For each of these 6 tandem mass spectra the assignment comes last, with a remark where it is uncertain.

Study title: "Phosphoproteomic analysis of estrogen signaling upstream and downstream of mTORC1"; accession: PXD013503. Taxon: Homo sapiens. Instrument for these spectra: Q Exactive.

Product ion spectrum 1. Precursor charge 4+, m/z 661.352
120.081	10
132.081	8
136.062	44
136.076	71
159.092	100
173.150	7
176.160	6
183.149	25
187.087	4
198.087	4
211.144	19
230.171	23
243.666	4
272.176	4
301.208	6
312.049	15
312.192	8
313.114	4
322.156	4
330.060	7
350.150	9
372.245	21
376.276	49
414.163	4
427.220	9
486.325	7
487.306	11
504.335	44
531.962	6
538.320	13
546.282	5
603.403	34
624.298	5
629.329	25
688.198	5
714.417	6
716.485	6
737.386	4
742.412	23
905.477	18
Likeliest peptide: no peptide assigned

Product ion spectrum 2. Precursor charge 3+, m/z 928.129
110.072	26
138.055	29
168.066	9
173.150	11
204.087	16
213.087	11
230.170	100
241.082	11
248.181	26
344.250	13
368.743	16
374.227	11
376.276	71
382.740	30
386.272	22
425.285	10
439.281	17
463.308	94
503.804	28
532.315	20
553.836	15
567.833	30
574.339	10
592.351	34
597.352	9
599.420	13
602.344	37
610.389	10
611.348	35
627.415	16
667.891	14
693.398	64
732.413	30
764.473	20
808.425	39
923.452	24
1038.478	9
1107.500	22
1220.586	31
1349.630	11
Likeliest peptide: [+229.1629]-RQLHLEGASLELS[+79.9663]DDDTESK[+229.1629] at M+1
Probability correct: 99%
Bond coverage: 17 of 19
Labelled peaks: {"y1 +K[+229.1629]": 376.276, "y2 +S": 463.308, "y3 +E": 592.351, "y4 +T": 693.398, "y5 +D": 808.425, "y6 +D": 923.452, "y7 +D": 1038.478, "b1 +[+229.1629]-R": 386.272, "b3 +QL": 627.415, "b4 +H": 764.473, "b4^2": 382.740, "b5^2 +L": 439.281, "b6^2 +E": 503.804, "b7^2 +G": 532.315, "b8^2 +A": 567.833, "b9^2 +S": 611.348, "b10^2 +L": 667.891, "b11^2 +E": 732.413, "y3-H2O": 574.339, "y8-H3PO4": 1107.500, "y9-H3PO4": 1220.586, "y10-H3PO4": 1349.630, "b3-NH3": 610.389, "b4-NH3^2": 374.227, "b9-H2O^2": 602.344, "a3": 599.420, "immonium H": 110.072, "cleaved tag": 230.170}

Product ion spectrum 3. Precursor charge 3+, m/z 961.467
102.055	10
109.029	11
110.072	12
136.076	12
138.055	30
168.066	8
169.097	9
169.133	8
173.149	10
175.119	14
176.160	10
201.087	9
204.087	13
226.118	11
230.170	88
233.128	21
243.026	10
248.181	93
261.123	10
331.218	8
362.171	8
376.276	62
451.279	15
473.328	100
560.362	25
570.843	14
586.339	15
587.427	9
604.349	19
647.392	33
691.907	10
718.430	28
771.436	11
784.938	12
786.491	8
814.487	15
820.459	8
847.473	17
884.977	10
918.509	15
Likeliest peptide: no confident match

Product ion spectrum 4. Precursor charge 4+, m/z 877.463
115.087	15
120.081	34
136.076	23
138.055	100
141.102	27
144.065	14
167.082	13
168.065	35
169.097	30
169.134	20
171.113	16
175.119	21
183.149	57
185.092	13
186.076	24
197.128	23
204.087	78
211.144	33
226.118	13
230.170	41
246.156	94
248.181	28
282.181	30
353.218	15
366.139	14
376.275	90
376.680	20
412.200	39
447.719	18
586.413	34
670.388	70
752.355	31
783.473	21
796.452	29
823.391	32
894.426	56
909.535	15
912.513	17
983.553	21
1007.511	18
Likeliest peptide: unknown

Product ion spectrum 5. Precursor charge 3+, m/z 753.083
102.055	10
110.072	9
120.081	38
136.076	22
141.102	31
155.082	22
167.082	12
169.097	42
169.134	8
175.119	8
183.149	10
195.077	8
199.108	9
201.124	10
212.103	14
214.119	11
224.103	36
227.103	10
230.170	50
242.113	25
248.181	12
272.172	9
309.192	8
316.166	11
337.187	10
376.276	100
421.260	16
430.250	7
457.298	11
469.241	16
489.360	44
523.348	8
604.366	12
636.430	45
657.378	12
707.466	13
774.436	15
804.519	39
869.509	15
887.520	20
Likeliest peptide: [+229.1629]-VQFTS[+79.9663]LPGSLNPAFLK[+229.1629]
Probability correct: 55%
Other possibilities: [+229.1629]-VQFT[+79.9663]SLPGSLNPAFLK[+229.1629], probability 40%
Same sequence; the site is what is uncertain.
Labelled peaks (best match): {"y1 +K[+229.1629]": 376.276, "y2 +L": 489.360, "y3 +F": 636.430, "y4 +A": 707.466, "y5 +P": 804.519, "b2 +[+229.1629]-VQ": 457.298, "b3 +F": 604.366, "b5-H3PO4": 774.436, "b6-H3PO4": 887.520, "int. PA-CO": 141.102, "int. PG": 155.082, "int. PA": 169.097, "int. SL": 201.124, "int. NP": 212.103, "int. PGS-H2O": 224.103, "int. PGS": 242.113, "int. PAF": 316.166, "int. PGSLN": 469.241, "immonium F": 120.081, "cleaved tag": 230.170}

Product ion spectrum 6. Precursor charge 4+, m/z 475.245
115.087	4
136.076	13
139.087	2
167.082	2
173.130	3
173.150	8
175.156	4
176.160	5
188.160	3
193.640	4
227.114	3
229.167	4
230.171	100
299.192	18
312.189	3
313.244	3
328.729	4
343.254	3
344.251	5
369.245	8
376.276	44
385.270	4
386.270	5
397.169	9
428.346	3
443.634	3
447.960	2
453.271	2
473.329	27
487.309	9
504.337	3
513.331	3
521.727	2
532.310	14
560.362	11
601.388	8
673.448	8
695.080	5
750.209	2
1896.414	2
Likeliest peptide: unidentified